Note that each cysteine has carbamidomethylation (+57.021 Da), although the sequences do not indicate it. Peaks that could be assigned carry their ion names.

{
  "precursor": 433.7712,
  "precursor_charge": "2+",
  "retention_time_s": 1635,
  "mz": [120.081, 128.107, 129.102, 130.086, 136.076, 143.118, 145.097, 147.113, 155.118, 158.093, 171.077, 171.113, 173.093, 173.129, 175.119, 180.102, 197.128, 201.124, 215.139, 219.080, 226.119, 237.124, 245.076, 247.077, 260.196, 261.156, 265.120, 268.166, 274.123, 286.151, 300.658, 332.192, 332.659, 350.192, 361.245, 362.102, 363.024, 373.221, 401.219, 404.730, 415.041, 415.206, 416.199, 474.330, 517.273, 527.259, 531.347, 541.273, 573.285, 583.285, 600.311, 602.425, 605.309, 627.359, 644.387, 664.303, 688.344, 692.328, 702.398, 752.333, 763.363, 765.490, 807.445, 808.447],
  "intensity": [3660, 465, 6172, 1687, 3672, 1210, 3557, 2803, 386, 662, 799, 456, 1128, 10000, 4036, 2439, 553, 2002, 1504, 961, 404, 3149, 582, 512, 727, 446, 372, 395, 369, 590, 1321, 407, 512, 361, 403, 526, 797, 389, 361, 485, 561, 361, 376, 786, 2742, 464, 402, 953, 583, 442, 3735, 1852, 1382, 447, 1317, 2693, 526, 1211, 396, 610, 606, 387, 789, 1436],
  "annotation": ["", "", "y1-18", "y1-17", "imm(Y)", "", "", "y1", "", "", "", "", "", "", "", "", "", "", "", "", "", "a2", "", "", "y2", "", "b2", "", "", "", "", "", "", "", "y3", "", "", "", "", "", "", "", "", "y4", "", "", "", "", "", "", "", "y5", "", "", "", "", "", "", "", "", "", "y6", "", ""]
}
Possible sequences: {"TYKLTLK": "near certain"}
Modifications: none
Chemical formula: C41H71N9O11
Theoretical neutral mass: 865.5273 Da
Intensity explained: 25%
Taxon: Dicentrarchus labrax
Neutral mass: 865.528 Da
Order taken from the database: none

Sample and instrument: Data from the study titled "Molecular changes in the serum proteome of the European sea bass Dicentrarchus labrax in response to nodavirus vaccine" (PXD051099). The sample was taken from Dicentrarchus labrax. The digesting enzyme was trypsin. MS/MS acquired on Orbitrap Exploris 480.